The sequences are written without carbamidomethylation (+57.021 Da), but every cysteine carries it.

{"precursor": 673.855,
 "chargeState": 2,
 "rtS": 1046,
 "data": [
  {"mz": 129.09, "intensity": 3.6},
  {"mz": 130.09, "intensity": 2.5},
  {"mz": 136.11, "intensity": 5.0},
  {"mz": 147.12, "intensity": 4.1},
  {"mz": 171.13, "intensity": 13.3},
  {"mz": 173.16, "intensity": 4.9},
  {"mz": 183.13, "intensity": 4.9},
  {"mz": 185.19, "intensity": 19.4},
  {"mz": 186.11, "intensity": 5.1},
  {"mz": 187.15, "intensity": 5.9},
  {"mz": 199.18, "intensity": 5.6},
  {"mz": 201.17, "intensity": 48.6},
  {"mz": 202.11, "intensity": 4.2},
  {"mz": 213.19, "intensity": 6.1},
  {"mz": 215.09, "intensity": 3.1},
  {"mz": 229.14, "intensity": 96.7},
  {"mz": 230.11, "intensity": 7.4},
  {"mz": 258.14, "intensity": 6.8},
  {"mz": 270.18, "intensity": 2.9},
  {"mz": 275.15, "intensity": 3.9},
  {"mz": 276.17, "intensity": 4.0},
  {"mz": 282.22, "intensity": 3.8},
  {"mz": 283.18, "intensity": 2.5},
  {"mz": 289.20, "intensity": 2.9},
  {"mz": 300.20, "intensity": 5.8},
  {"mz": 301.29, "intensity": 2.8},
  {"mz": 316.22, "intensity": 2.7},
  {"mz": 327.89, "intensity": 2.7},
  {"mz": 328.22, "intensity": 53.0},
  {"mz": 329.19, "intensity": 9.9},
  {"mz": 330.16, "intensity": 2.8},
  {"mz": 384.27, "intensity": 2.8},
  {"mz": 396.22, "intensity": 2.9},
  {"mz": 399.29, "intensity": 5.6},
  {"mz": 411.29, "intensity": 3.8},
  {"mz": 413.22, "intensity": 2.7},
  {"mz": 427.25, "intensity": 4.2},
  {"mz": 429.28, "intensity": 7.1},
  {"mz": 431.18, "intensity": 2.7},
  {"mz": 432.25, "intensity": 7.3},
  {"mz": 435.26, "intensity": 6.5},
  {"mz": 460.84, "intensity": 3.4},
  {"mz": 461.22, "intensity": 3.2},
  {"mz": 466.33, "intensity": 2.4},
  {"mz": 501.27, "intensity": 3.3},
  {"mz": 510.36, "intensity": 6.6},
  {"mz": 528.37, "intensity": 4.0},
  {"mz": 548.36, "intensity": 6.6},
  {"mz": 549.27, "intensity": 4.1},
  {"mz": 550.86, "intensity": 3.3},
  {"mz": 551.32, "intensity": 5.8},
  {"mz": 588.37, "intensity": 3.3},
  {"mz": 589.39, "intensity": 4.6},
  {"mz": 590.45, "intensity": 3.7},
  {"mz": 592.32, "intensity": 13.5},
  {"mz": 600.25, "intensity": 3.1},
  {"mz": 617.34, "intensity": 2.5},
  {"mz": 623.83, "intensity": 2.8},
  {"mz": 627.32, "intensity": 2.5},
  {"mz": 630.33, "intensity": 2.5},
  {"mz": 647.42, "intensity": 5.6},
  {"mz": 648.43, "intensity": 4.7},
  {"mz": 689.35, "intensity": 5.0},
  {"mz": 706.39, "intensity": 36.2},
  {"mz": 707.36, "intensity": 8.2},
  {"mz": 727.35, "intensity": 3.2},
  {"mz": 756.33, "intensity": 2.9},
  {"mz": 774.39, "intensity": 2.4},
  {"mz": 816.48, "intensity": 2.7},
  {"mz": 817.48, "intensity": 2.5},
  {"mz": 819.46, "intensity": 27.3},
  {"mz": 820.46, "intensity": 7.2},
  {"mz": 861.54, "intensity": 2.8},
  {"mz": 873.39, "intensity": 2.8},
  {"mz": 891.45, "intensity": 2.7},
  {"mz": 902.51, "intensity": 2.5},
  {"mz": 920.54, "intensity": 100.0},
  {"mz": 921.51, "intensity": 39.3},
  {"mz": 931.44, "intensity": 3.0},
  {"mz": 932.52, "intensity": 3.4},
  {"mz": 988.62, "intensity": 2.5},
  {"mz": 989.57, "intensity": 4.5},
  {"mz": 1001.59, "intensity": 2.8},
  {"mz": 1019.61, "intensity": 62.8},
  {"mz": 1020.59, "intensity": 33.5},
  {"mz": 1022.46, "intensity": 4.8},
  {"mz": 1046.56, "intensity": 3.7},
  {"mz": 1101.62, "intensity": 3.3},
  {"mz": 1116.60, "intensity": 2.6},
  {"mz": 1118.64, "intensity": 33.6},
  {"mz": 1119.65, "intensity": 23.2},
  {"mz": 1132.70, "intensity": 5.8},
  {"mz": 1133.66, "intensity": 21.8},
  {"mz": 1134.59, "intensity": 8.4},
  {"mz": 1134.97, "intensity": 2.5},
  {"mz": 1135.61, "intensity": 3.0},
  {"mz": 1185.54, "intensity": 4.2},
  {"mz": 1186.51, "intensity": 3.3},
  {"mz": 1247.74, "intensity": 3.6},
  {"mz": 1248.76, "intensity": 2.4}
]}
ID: VEVVTINCGVEK (near certain)
Modifications: only the fixed ones; Formula: C57H99N15O20S; Calculated mass: 1345.6912 Da; Backbone bonds with an ion: 10 of 11; From protein: Transcription termination factor FttA (fttA, A9A2U6); Protein positions: 571-582; Neutral mass: 1345.695 Da
Fragment ions: 147.12 y1, 201.17 a2, 229.14 b2, 276.17 y2, 300.20 a3, 328.22 b3, 399.29 a4, 427.25 b4, 432.25 y4, 528.37 b5, 592.32 y5, 689.35 y6-NH3, 706.39 y6, 707.36 y6 isotope, 819.46 y7, 820.46 y7 isotope, 902.51 y8-H2O, 920.54 y8, 921.51 y8 isotope, 1001.59 y9-H2O, 1019.61 y9, 1020.59 y9 isotope, 1101.62 y10-NH3, 1118.64 y10, 1119.65 y10 isotope, 1247.74 y11, 1248.76 y11 isotope

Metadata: Sample: Nitrosopumilus maritimus SCM1. The sample: strain: SCM1; material: whole cells; medium: trace metal clean medium with 1 mM ammonia. Proteins were subjected to digestion with trypsin. The mass spectrometer used for acquisition was Orbitrap Fusion. Fragments were measured at unit resolution, so match them within 0.5 m/z.